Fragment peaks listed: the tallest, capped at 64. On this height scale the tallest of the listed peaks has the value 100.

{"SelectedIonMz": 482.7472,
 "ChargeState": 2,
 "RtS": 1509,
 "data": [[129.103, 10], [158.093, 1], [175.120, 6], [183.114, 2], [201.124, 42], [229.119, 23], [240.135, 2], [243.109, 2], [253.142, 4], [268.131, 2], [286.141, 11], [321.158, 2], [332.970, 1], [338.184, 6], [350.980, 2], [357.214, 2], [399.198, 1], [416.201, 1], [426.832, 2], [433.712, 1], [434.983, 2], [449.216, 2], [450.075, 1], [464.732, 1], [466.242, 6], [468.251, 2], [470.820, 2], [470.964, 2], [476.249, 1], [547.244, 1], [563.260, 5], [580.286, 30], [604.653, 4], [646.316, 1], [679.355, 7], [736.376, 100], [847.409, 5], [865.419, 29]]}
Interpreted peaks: y1-NH3 158.093, y1 175.120, a2 201.124, b2 229.119, int(NQ) 243.109, b3-H2O 268.131, b3 286.141, y2-NH3 321.158, y2 338.184, int(GVNQ) 399.198, y3-NH3 449.216, y3 466.242, y4-NH3 563.260, y4 580.286, y5 679.355, y6 736.376, y7-H2O 847.409, y7 865.419
Proposed sequence: VEGVNQYR
Confidence in the match: very high
Matched intensity: 86%; Protein match: Fibulin-7 (FBLN7, Q53RD9); Location: 152-159; Species: Homo sapiens; Observed mass: 963.480 Da

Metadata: The origin of the sample is Homo sapiens. The data were collected using HCD fragmentation.